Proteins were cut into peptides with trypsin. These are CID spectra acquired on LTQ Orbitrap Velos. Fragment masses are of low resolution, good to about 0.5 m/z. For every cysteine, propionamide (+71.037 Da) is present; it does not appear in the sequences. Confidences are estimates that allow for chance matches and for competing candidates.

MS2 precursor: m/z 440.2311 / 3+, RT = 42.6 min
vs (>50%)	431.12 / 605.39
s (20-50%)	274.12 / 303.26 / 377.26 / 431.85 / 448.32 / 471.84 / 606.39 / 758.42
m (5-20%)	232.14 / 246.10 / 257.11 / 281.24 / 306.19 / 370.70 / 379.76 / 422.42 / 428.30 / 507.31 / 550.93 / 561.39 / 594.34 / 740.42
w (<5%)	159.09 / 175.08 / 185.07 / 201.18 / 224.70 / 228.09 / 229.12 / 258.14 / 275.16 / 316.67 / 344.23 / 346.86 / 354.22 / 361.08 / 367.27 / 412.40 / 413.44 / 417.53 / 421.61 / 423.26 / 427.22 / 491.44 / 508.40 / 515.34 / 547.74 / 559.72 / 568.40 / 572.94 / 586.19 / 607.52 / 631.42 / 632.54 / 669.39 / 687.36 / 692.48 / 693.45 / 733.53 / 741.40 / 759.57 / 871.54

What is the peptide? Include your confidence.
LSANEATAIAAMR
Confidence: very strong, 99%
Next best: none

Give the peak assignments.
[(306.19, "y2"), (377.26, "y3"), (448.32, "y4"), (224.70, "y4²⁺"), (561.39, "y5"), (281.24, "y5²⁺"), (632.54, "y6"), (316.67, "y6²⁺"), (733.53, "y7"), (367.27, "y7²⁺"), (201.18, "b2"), (515.34, "b5"), (687.36, "b7"), (344.23, "b7²⁺"), (758.42, "b8"), (379.76, "b8²⁺"), (871.54, "b9"), (471.84, "b10²⁺"), (507.31, "b11²⁺"), (572.94, "b12²⁺"), (550.93, "y11-H2O²⁺"), (594.34, "y12-H2O²⁺"), (669.39, "b7-H2O"), (740.42, "b8-H2O"), (370.70, "b8-H2O²⁺"), (759.57, "b8 isotope")]

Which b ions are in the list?
b2, b5, b7, b8, b9, b10, b11 and b12.